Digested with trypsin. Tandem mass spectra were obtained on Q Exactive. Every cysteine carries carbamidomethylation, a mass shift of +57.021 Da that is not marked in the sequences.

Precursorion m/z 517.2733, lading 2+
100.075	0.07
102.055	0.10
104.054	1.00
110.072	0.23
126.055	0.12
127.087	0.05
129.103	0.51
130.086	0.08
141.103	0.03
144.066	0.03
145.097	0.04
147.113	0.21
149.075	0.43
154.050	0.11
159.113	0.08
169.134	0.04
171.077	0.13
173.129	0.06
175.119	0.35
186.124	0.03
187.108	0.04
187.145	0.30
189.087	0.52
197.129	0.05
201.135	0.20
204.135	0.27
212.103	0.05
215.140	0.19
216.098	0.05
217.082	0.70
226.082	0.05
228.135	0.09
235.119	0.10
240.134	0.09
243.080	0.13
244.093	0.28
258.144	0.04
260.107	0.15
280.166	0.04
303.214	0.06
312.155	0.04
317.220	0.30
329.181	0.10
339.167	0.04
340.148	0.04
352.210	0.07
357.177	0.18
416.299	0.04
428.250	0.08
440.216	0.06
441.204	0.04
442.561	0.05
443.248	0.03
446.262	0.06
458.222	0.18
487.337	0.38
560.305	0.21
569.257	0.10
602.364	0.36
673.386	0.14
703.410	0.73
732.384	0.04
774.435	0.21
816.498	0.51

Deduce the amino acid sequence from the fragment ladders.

The precursor's neutral mass is 1032.532 Da, given m/z 517.2733 and charge 2+.

Stepping through the y ions from the C-terminus, beginning from water plus a proton (19.018):
y1 147.113: +128.095 = K
y2 204.135: +57.022 = G
y3 317.220: +113.085 = L/I
y4 446.262: +129.042 = E
y5 560.305: +114.043 = N
y6 673.386: +113.081 = L/I
y7 774.435: +101.049 = T
End of the y ladder to MH+: 259.10 = a mass that would fit C(+57.02) + V, or M + Q

Putting the steps together: <gap 259.10>TLNELGK. This is not a full sequence. Leu and Ile weigh the same, so both are written L.

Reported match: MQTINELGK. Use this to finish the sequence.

MQ accounts for the 259.10 gap (calc. 259.099).
The peptide's calculated mass is 1032.527 Da.

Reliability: 0.99
Fragment annotation:
102.06	imm. E
104.05	imm. M
129.10	y1-H2O
130.09	y1-NH3
147.11	y1
186.12	y2-H2O
187.11	y2-NH3
204.14	y2
243.08	b2-NH3
260.11	b2
317.22	y3
329.18	int(TIN)
339.17	int(INE-H2O)
357.18	int(INE)
428.25	y4-H2O
446.26	y4
458.22	int(TINE)
560.31	y5
673.39	y6
774.44	y7